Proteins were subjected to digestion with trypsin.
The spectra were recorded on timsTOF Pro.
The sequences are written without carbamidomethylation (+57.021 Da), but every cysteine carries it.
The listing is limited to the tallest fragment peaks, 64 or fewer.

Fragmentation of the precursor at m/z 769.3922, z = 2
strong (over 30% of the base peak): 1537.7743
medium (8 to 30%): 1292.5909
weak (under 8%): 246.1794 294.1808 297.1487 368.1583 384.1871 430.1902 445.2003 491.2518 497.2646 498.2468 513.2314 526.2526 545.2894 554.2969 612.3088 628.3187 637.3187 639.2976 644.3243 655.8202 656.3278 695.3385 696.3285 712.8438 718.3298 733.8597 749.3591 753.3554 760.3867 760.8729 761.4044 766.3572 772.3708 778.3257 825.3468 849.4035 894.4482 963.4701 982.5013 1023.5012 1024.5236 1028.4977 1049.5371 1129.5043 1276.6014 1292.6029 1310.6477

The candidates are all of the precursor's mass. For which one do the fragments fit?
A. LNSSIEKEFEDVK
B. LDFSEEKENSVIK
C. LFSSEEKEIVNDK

Chosen: A (LNSSIEKEFEDVK). Counting the matched b and y ions gives 12 for A, 3 for B and 2 for C.

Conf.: 99%
Identified fragments: 1537.7743 = prec | 384.1871 = b(4)-H2O | 637.3187 = y(5) | 656.3278 = y(11)²⁺ 13C | 655.8202 = y(11)²⁺ | 894.4482 = y(7) | 612.3088 = y(10)²⁺ | 760.8729 = prec-NH3²⁺ | 1310.6477 = y(11) | 766.3572 = y(6) | 1292.6029 = b(11) | 644.3243 = b(6) | 712.8438 = y(12)²⁺ | 1023.5012 = y(8) | 696.3285 = b(12)²⁺ | 246.1794 = y(2) | 297.1487 = b(3)-H2O | 498.2468 = b(5)-NH3 | 760.3867 = prec-H2O²⁺ | 497.2646 = b(5)-H2O